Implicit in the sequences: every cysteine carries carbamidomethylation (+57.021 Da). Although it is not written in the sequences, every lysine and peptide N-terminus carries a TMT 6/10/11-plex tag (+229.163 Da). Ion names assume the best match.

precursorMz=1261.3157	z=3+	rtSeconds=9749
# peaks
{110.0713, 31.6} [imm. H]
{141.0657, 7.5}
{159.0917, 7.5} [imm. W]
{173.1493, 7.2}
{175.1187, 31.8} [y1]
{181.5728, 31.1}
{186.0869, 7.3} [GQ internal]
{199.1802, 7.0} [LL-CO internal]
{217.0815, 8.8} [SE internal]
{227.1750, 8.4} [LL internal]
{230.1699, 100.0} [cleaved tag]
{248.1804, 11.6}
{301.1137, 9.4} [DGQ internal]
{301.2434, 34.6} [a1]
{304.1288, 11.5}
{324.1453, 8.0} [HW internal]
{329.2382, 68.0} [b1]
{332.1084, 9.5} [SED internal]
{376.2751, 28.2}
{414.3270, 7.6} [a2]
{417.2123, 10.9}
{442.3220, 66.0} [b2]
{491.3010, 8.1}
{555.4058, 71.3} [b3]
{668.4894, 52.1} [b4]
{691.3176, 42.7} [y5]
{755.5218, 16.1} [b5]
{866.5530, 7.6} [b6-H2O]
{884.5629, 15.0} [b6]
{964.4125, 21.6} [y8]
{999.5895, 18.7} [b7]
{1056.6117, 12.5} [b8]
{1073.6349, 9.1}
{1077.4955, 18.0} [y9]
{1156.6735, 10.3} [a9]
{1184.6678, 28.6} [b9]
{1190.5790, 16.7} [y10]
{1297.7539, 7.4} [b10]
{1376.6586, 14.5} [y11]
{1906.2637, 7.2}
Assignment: VLLLSEDGQILAEADGLSTNHWLIGTDQCVER (very strong)
Error: +1.5 ppm
Matched intensity: 85%
Bonds covered: 16 of 31
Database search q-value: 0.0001
Observed mass: 3780.925 Da
Order not fixed by the main ion series: L11-H21, G25-D27, Q28-E31

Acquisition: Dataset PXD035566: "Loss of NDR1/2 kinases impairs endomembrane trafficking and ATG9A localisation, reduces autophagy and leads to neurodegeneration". The sample was obtained from Mus musculus. Sample details: strain: C57BL/6J background; material: hippocampus; time: postnatal day 20; extract: total proteome (phospho-enrichment flow-through), high-pH reversed-phase fraction; tmt mix: 5 control and 5 Ndr1/2 double knockout hippocampi; fraction: high-pH fraction 4. Digestion: trypsin. Recorded with HCD fragmentation (instrument: Orbitrap Eclipse).